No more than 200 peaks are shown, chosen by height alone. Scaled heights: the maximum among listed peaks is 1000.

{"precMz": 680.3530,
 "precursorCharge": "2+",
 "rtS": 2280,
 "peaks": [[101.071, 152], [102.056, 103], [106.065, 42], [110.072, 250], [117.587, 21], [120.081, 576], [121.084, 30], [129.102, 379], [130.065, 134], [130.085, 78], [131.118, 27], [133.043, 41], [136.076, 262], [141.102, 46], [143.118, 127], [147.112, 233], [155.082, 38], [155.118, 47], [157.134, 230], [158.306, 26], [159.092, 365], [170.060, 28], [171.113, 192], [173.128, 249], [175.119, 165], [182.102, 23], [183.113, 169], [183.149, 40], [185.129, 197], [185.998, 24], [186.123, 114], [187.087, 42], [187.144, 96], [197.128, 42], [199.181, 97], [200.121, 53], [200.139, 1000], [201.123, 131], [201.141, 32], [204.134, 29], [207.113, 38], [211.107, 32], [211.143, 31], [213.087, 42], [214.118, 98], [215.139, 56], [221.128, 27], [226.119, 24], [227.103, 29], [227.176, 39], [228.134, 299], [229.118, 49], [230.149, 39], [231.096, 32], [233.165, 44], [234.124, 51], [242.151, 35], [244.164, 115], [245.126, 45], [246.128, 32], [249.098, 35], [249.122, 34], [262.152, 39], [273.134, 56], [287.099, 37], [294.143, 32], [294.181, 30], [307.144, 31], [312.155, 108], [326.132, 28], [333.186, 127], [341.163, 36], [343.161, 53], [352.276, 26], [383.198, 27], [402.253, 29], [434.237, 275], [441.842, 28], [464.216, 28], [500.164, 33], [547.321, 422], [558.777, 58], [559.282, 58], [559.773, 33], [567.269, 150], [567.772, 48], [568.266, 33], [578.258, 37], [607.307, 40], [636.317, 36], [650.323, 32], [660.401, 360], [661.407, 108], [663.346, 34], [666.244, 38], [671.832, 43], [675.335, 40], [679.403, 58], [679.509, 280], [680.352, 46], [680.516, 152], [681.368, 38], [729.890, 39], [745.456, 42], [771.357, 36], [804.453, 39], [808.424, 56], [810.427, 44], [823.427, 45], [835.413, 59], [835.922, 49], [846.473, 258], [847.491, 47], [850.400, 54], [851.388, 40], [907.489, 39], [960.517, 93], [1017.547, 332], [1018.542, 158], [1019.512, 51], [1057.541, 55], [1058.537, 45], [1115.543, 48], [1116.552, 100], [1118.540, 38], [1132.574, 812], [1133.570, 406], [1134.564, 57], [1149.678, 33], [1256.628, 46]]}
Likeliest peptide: NLN(deam)GNWLLTASR 0.99
Modified residues: deamidation on N3; Formula: C59H94N18O19; Monoisotopic mass: 1358.6943 Da; Explained intensity: 46%; Order taken from the database: N1-L2
Assignments: 159.09 [imm W], 175.12 [y1], 187.14 [LT-CO internal], 197.13 [LT-H2O internal], 199.18 [LL-CO internal], 200.14 [a2], 201.12 [LN(deam)-CO internal], 201.14 [a2+i], 211.11 [b2-NH3], 215.14 [LT internal], 227.18 [LL internal], 228.13 [b2], 229.12 [LN(deam) internal], 245.13 [y2-NH3], 262.15 [y2], 287.10 [N(deam)GN internal], 326.13 [b3-NH3], 333.19 [y3], 343.16 [b3], 434.24 [y4], 547.32 [y5], 660.40 [y6], 661.41 [y6+i], 671.83 [p-NH3²⁺], 680.35 [p²⁺], 846.47 [y7], 960.52 [y8], 1017.55 [y9], 1018.54 [y9+i], 1115.54 [y10-NH3], 1132.57 [y10], 1133.57 [y10+i], 1134.56 [y10+2i]

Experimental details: Origin (species): Homo sapiens. Sample conditions: run type: fraction series; strain: Hep3B; material: cells; health: hepatocellular carcinoma; method: Q Exactive, data-dependent LC-MS/MS; fraction: fraction 12. The peptide ions were fragmented by HCD.